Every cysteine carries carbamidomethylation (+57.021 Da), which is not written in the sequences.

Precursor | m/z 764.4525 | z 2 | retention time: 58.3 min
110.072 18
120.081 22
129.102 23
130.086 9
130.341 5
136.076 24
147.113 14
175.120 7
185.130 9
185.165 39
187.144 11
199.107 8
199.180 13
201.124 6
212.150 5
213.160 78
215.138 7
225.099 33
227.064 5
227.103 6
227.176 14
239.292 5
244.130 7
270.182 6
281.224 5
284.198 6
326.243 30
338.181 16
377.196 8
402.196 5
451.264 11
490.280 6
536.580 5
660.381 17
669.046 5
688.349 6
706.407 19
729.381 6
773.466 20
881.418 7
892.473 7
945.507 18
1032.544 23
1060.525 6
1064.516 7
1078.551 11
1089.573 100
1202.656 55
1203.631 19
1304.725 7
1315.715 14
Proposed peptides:
#1 VLILGSGDIGLIMAR (very strong)
Modifications: none
Elemental formula: C68H122N18O19S
Mass error: +3.3 ppm
Intensity explained: 56%
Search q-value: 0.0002
Residues the ladder does not order: V1-L2, G7-D8, G10-L11, M13-A14
Fragment annotation: y1 at 175.12, y3 at 377.20, y4 at 490.28, y6 at 660.38, y7 at 773.47, y9 at 945.51, y10 at 1032.54, y11 at 1089.57, y12 at 1202.66, b2 at 213.16, b3 at 326.24, y14-NH3 2+ at 706.41, a2 at 185.17, internal-LI-CO at 199.18, internal-LI at 227.18, internal-ILG at 284.20

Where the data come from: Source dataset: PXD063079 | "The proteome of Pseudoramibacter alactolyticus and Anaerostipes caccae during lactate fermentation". The study's record names Anaerostipes caccae and Pseudoramibacter alactolyticus. Conditions of this sample: material: cells; time: mid-exponential phase. Proteins were proteolysed with trypsin. MS/MS on Q Exactive, fragmentation by HCD.